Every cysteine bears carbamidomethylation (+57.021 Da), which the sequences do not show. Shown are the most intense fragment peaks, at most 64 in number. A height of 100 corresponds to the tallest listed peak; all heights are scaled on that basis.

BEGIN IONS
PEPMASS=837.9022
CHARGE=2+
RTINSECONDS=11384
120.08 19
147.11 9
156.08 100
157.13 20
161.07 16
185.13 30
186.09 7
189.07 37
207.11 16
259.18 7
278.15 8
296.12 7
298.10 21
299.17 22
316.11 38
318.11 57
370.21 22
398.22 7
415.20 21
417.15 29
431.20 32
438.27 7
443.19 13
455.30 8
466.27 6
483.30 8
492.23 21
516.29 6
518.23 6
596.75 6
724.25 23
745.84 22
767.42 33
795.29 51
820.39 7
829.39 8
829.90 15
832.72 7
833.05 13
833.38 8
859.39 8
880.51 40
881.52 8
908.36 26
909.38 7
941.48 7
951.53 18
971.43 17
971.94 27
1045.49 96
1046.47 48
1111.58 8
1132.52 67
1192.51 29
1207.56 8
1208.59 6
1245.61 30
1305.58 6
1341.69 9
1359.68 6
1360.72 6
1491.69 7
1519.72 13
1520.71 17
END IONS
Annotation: y1 (156.08); y2 (316.11); y3 (417.15); y5 (724.25); y6 (795.29); y7 (908.36); y9 (1192.51); y9²⁺ (596.75); y10 (1305.58); y12²⁺ (745.84); b2 (185.13); b4 (370.21); b5 (483.30); b7 (767.42); b8 (880.51); b9 (951.53); b10 (1111.58); b12 (1359.68); b13 (1519.72); y2-H2O (298.10); b5-NH3 (466.27); b12-H2O (1341.69); a2 (157.13); a5 (455.30); parent-NH3²⁺ (829.39); int. GQ (186.09); int. LGQ (299.17); int. LFH (398.22); int. IACF (492.23); imm(F) (120.08); parent-NH3²⁺ M+1 (829.90); b13 M+1 (1520.71)
Peptide candidates:
1. ALGQLFHIACFTCH - 99%
Cleavages seen: 10 of 13
Source protein: Zyxin (ZYX, Q15942)
Position in protein: 400-413
Order not fixed by the main ion series: A1-L2, G3-Q4, F6-H7

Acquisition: The sample was prepared from Homo sapiens. Sample details: material: peripheral blood mononuclear cell nuclear extract; treatment: none (nuclear proteome); extract: nuclear extract, FASP digest; method: label-free, SAX fractionation; fraction: SAX pH 5. Spectra were acquired by HCD fragmentation.